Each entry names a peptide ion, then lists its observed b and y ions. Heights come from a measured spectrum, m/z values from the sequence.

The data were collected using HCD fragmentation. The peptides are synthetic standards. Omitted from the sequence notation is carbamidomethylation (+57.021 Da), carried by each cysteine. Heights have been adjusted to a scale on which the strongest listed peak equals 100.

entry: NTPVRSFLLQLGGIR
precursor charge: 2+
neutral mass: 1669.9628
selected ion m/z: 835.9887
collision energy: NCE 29
m/z (Th) & norm. int. & ion \\
175.119 & 100 & y1 \\
216.098 & 18 & b2 \\
402.246 & 15 & y4 \\
412.219 & 10 & b4 \\
515.330 & 14 & y5 \\
568.320 & 13 & b5 \\
643.389 & 14 & y6 \\
728.443 & 42 & y13(2+) \\
756.473 & 18 & y7 \\
802.421 & 10 & b7 \\
869.557 & 14 & y8 \\
915.505 & 18 & b8 \\
1016.625 & 16 & y9 \\
1028.589 & 17 & b9 \\
1103.657 & 41 & y10 \\
1156.647 & 23 & b10 \\
1269.731 & 12 & b11 \\
1496.858 & 22 & b14 \\

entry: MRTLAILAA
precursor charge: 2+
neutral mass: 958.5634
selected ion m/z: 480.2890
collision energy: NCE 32
m/z (Th) & norm. int. & ion \\
161.092 & 31 & y2 \\
274.176 & 3 & y3 \\
343.705 & 3 & b6(2+) \\
502.281 & 2 & b4 \\
573.318 & 34 & b5 \\
686.402 & 100 & b6 \\
799.486 & 65 & b7 \\
870.523 & 5 & b8 \\

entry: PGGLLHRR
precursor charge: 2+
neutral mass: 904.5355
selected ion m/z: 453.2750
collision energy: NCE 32
m/z (Th) & norm. int. & ion \\
155.081 & 14 & b2 \\
175.119 & 100 & y1 \\
212.103 & 25 & b3 \\
325.187 & 24 & b4 \\
347.727 & 10 & y5(2+) \\
376.238 & 13 & y6(2+) \\
404.749 & 22 & y7(2+) \\
468.279 & 15 & y3 \\
575.330 & 15 & b6 \\
581.363 & 9 & y4 \\
808.490 & 9 & y7 \\

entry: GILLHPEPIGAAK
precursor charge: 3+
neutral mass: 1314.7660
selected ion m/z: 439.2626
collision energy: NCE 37
m/z (Th) & norm. int. & ion \\
147.113 & 26 & y1 \\
171.113 & 18 & b2 \\
218.150 & 22 & y2 \\
278.676 & 2 & y6(2+) \\
284.197 & 3 & b3 \\
289.187 & 8 & y3 \\
346.208 & 50 & y4 \\
391.724 & 5 & y8(2+) \\
429.248 & 2 & b8(2+) \\
459.293 & 8 & y5 \\
460.253 & 12 & y9(2+) \\
556.345 & 100 & y6 \\
685.388 & 9 & y7 \\
782.441 & 66 & y8 \\
857.488 & 5 & b8 \\
919.500 & 3 & y9 \\

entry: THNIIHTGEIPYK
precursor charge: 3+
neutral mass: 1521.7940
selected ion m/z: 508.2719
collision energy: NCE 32
m/z (Th) & norm. int. & ion \\
147.113 & 71 & y1 \\
239.114 & 85 & b2 \\
310.176 & 20 & y2 \\
353.157 & 19 & b3 \\
358.696 & 27 & b6(2+) \\
407.229 & 77 & y3 \\
409.219 & 13 & b7(2+) \\
437.730 & 8 & b8(2+) \\
466.241 & 37 & b4 \\
502.251 & 100 & b9(2+) \\
520.313 & 5 & y4 \\
529.287 & 11 & y9(2+) \\
558.793 & 41 & b10(2+) \\
579.325 & 33 & b5 \\
607.320 & 14 & b11(2+) \\
642.851 & 30 & y11(2+) \\
706.377 & 24 & y6 \\
711.380 & 10 & y12(2+) \\
716.384 & 9 & b6 \\
807.425 & 37 & y7 \\
944.484 & 10 & y8 \\
1003.496 & 7 & b9 \\
1116.580 & 7 & b10 \\

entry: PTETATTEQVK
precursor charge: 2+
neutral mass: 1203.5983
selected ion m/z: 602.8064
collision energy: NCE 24
m/z (Th) & norm. int. & ion \\
147.113 & 10 & y1 \\
199.108 & 57 & b2 \\
246.181 & 5 & y2 \\
328.150 & 33 & b3 \\
429.198 & 18 & b4 \\
500.235 & 15 & b5 \\
503.282 & 3 & y4 \\
554.280 & 4 & y10(2+) \\
601.283 & 6 & b6 \\
604.330 & 21 & y5 \\
705.378 & 60 & y6 \\
776.415 & 43 & y7 \\
831.373 & 4 & b8 \\
877.463 & 77 & y8 \\
959.432 & 4 & b9 \\
1006.505 & 100 & y9 \\
1058.500 & 9 & b10 \\
1107.553 & 53 & y10 \\

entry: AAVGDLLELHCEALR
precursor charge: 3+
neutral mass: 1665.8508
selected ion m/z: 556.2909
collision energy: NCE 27
m/z (Th) & norm. int. & ion \\
143.081 & 15 & b2 \\
175.119 & 7 & y1 \\
242.150 & 14 & b3 \\
514.253 & 6 & y8(2+) \\
570.795 & 18 & y9(2+) \\
627.337 & 17 & y10(2+) \\
684.851 & 18 & y11(2+) \\
713.361 & 100 & y12(2+) \\
762.896 & 45 & y13(2+) \\
785.372 & 10 & y6 \\
898.456 & 6 & y7 \\

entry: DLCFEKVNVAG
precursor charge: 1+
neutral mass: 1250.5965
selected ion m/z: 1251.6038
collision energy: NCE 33
m/z (Th) & norm. int. & ion \\
229.118 & 13 & b2 \\
246.145 & 9 & y3 \\
389.149 & 100 & b3 \\
536.217 & 26 & b4 \\
587.351 & 22 & y6 \\
665.260 & 41 & b5 \\
716.394 & 4 & y7 \\
793.355 & 12 & b6 \\
863.462 & 3 & y8 \\
892.423 & 86 & b7 \\
1006.466 & 34 & b8 \\
1023.493 & 2 & y9 \\
1105.535 & 18 & b9 \\
1176.572 & 6 & b10 \\

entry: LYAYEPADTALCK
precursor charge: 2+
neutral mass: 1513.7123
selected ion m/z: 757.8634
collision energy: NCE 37
m/z (Th) & norm. int. & ion \\
147.113 & 6 & y1 \\
277.155 & 100 & b2 \\
307.143 & 47 & y2 \\
348.192 & 38 & b3 \\
420.228 & 27 & y3 \\
491.265 & 19 & y4 \\
511.255 & 1 & b4 \\
592.312 & 25 & y5 \\
701.321 & 2 & y12(2+) \\
707.339 & 14 & y6 \\
778.376 & 8 & y7 \\
875.429 & 73 & y8 \\
1004.472 & 9 & y9 \\
1167.535 & 7 & y10 \\
1238.572 & 6 & y11 \\

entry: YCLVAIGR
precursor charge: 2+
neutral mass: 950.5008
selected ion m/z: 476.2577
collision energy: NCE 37
m/z (Th) & norm. int. & ion \\
175.119 & 18 & y1 \\
232.140 & 11 & y2 \\
324.101 & 36 & b2 \\
345.224 & 11 & y3 \\
416.262 & 51 & y4 \\
437.185 & 4 & b3 \\
515.330 & 73 & y5 \\
628.414 & 100 & y6 \\
788.445 & 32 & y7 \\

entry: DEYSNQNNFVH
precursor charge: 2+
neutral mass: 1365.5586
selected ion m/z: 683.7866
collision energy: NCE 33
m/z (Th) & norm. int. & ion \\
156.077 & 100 & y1 \\
245.077 & 25 & b2 \\
255.145 & 7 & y2 \\
402.214 & 5 & y3 \\
408.140 & 3 & b3 \\
516.257 & 4 & y4 \\
630.299 & 6 & y5 \\
758.358 & 3 & y6 \\
872.401 & 5 & y7 \\
959.433 & 7 & y8 \\
1122.496 & 2 & y9 \\

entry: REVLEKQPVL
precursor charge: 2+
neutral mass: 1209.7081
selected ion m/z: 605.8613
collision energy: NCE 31
m/z (Th) & norm. int. & ion \\
231.170 & 8 & y2 \\
286.151 & 2 & b2 \\
328.223 & 52 & y3 \\
378.224 & 2 & b6(2+) \\
385.219 & 4 & b3 \\
442.253 & 18 & b7(2+) \\
456.282 & 2 & y4 \\
490.780 & 24 & b8(2+) \\
498.303 & 10 & b4 \\
540.314 & 33 & b9(2+) \\
584.377 & 1 & y5 \\
627.346 & 35 & b5 \\
755.441 & 44 & b6 \\
883.500 & 100 & b7 \\

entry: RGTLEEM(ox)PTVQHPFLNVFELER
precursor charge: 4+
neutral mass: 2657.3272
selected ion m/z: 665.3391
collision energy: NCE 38
m/z (Th) & norm. int. & ion \\
158.092 & 3 & b3(2+) \\
175.119 & 28 & y1 \\
214.130 & 2 & b2 \\
279.156 & 3 & b5(2+) \\
304.162 & 6 & y2 \\
315.178 & 9 & b3 \\
343.677 & 2 & b6(2+) \\
347.182 & 2 & y5(2+) \\
417.195 & 2 & b7(2+) \\
417.246 & 26 & y3 \\
428.262 & 52 & b4 \\
546.288 & 35 & y4 \\
557.304 & 63 & b5 \\
583.814 & 2 & y9(2+) \\
632.340 & 5 & y10(2+) \\
686.347 & 100 & b6 \\
693.357 & 57 & y5 \\
698.338 & 5 & b12(2+) \\
700.870 & 5 & y11(2+) \\
792.425 & 13 & y6 \\
814.433 & 2 & y13(2+) \\
820.398 & 3 & b14(2+) \\
833.382 & 15 & b7 \\
864.957 & 3 & y14(2+) \\
876.941 & 2 & b15(2+) \\
906.468 & 21 & y7 \\
913.483 & 12 & y15(2+) \\
933.962 & 4 & b16(2+) \\
983.496 & 1 & b17(2+) \\
1019.552 & 14 & y8 \\
1130.551 & 2 & b10 \\
1166.620 & 10 & y9 \\
1258.610 & 4 & b11 \\
1263.673 & 67 & y10 \\
1395.669 & 2 & b12 \\
1400.732 & 11 & y11 \\
1528.791 & 2 & y12 \\